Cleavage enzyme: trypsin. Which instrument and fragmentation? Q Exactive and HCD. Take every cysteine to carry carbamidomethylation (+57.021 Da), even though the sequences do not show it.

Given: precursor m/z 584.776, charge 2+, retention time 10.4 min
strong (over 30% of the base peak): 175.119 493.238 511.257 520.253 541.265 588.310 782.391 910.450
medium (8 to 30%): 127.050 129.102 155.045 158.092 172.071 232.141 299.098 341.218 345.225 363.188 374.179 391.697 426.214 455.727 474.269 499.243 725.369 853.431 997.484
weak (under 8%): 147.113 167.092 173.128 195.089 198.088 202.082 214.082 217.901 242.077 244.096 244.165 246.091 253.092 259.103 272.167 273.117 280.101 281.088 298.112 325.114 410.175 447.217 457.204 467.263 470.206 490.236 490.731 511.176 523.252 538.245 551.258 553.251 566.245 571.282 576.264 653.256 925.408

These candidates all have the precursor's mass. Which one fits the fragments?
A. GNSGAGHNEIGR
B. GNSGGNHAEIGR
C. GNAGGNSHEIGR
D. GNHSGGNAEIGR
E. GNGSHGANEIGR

A, sequence GNSGAGHNEIGR. The counts of b and y ions that match are 16 for A, 11 for B, 7 for C, 7 for D and 9 for E.

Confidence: confident
Peaks accounted for: 782.391 [y7], 588.310 [y5], 175.119 [y1], 910.450 [y9], 997.484 [y10], 345.225 [y3], 172.071 [b2], 725.369 [y6], 363.188 [y6 2+], 232.141 [y2], 853.431 [y8], 474.269 [y4], 499.243 [y10 2+], 391.697 [y7 2+], 299.098 [b4-NH3], 155.045 [b2-NH3], 455.727 [y9 2+], 158.092 [y1-NH3], 195.089 [internal GH], 571.282 [y5-NH3], 490.236 [y10-H2O 2+], 242.077 [b3-NH3], 259.103 [b3], 167.092 [internal GH-CO], 490.731 [y10-NH3 2+], 576.264 [precursor-NH3 2+], 202.082 [internal NS], 298.112 [b4-H2O], 447.217 [y9-NH3 2+], 273.117 [internal SGAG]